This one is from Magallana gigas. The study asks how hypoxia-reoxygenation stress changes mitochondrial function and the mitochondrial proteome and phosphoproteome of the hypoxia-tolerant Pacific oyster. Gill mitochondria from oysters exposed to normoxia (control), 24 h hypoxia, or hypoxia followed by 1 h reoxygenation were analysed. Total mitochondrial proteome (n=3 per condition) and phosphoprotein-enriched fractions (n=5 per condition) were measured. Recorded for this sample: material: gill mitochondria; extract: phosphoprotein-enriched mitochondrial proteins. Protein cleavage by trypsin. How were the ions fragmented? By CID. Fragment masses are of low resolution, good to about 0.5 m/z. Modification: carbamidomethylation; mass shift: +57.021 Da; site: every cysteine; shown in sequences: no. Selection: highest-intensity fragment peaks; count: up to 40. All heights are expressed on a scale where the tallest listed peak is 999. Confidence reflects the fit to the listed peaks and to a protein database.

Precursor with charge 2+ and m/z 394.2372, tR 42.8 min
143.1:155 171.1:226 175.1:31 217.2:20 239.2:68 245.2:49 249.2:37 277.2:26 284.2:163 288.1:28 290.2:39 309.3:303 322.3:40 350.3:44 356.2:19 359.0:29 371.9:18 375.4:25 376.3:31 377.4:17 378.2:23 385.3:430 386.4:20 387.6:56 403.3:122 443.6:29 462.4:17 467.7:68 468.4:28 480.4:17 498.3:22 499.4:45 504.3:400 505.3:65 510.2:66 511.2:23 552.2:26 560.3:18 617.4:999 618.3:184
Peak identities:
175.1 y_1
290.2 y_2
403.3 y_3
504.3 y_4
617.4 y_5
309.3 y_5(2+)
171.1 b_2
284.2 b_3
498.3 b_5
480.4 b_5-18
143.1 a_2
505.3 y_4 isotope
618.3 y_5 isotope
Peptide: AVITIDR - 98%
Modifications: none | Formula: C34H62N10O11 | Calculated monoisotopic mass: 786.4600 Da | Precursor error: -0.1 ppm | Intensity explained: 68% | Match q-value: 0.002 | Precursor neutral mass: 786.460 Da | Order taken from the database: A1-V2